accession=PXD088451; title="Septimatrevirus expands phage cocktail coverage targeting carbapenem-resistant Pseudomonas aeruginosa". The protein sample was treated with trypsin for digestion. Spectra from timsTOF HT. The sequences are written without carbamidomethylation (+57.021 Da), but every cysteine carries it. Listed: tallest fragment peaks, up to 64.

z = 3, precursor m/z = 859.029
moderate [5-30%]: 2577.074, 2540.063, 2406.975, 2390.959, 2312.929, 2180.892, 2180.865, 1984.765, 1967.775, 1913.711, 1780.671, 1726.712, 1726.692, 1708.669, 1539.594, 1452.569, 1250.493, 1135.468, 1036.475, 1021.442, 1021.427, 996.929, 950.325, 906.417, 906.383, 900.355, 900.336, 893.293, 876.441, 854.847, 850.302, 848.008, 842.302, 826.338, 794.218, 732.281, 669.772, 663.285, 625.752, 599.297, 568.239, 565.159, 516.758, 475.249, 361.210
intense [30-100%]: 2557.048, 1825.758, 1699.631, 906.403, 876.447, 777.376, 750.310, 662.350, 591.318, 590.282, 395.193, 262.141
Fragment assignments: 262.14 -> y2 +DK, 361.21 -> y3 +V, 475.25 -> y4 +N, 590.28 -> y5 +D, 750.31 -> y6 +C, 906.40 -> y8 +GV, 1021.43 -> y9 +D, 1135.47 -> y10 +N, 568.24 -> y10²⁺, 1250.49 -> y11 +D, 625.75 -> y11²⁺, 1452.57 -> y13 +DS, 1539.59 -> y14 +S, 1699.63 -> y15 +C, 850.30 -> y15²⁺, 1913.71 -> y17 +DV, 1984.77 -> y18 +A, 2180.87 -> y20 +PV, 2406.98 -> y22 +PE, 395.19 -> b4, 591.32 -> b6 +PV, 662.35 -> b7 +A, 777.38 -> b8 +D, 876.45 -> b9 +V, 1036.48 -> b10 +C, 1726.69 -> b17, 1825.76 -> b18 +V, 1780.67 -> y16-H2O, 1708.67 -> b17-H2O, 1967.78 -> b19-H2O
Best candidate: PAPEPVADVCSDSDNDGVCDNVDK 0.99
Modified residues: only the fixed ones
Theoretical neutral mass: 2574.0486 Da
Backbone bonds with an ion: 18 of 23
Measured neutral mass: 2574.065 Da
Order not fixed by the main ion series: P1-A2, P3-E4, P5-V6, D12-S13, D23-K24